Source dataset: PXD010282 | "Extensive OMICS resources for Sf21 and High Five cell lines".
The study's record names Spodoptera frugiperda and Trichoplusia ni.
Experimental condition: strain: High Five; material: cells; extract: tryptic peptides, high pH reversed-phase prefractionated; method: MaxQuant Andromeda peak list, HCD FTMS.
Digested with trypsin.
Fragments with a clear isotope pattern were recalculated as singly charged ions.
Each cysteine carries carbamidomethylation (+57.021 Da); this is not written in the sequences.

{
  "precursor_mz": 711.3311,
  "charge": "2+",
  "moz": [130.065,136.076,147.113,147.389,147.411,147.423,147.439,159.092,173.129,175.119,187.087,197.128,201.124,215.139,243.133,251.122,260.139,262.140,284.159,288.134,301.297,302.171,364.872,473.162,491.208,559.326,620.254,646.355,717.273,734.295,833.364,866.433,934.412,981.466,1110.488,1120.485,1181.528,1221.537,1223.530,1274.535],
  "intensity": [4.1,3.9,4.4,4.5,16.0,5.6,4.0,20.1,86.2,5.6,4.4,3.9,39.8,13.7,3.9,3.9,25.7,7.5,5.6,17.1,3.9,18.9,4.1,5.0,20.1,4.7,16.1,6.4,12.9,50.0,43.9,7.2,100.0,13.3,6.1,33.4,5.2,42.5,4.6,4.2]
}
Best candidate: SITWTVNENDDK - 99%
PTMs: none
Precursor mass error: +0.4 ppm
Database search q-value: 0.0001
Species: Trichoplusia ni
Neutral mass: 1420.648 Da
Residues whose order the peaks leave open: S1-I2, N9-D10
Annotated peaks: y1 = 147.113; y2 = 262.140; y4 = 491.208; y5 = 620.254; y6 = 734.295; y7 = 833.364; y8 = 934.412; y9 = 1120.485; y10 = 1221.537; b2 = 201.124; b3 = 302.171; y6-NH3 = 717.273; b3-H2O = 284.159; a2 = 173.129; IT-H2O internal = 197.128; IT internal = 215.139; TW-CO internal = 260.139; TW internal = 288.134; NEND internal = 473.162; Imm-W = 159.092